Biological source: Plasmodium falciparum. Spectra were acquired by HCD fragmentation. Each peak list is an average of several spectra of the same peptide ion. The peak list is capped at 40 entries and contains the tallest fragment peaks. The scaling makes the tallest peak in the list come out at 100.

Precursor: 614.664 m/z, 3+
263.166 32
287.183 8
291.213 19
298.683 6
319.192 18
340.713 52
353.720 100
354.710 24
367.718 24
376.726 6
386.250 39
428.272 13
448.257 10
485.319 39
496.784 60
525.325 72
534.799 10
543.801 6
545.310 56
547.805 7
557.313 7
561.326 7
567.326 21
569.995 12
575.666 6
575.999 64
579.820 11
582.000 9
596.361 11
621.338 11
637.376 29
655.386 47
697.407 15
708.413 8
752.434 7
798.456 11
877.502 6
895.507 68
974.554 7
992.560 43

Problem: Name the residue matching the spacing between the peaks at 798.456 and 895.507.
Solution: The gap is 97.051, which matches proline (P), residue mass 97.053.

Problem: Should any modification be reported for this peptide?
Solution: Yes. What should be reported: an iTRAQ 4-plex tag on the N-terminus, phosphorylation on S6 and an iTRAQ 4-plex tag on K15.

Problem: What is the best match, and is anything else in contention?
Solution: (itraq4)-AAVVTS(ph)PPPTTAPHK(itraq4)
Reliability: 95%

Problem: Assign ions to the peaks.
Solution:
263.17: y3^2
287.18: b2
291.21: y1
298.68: y4^2
386.25: b3
428.27: y2
448.26: y7^2
485.32: b4
496.78: y8^2
525.33: y3
545.31: y9^2
579.82: y10-H3PO4^2
582.00: parent-H3PO4^3
596.36: y4
655.39: b6-H3PO4
697.41: y5
752.43: b7-H3PO4
798.46: y6
877.50: y7-H2O
895.51: y7
974.55: y8-H2O
992.56: y8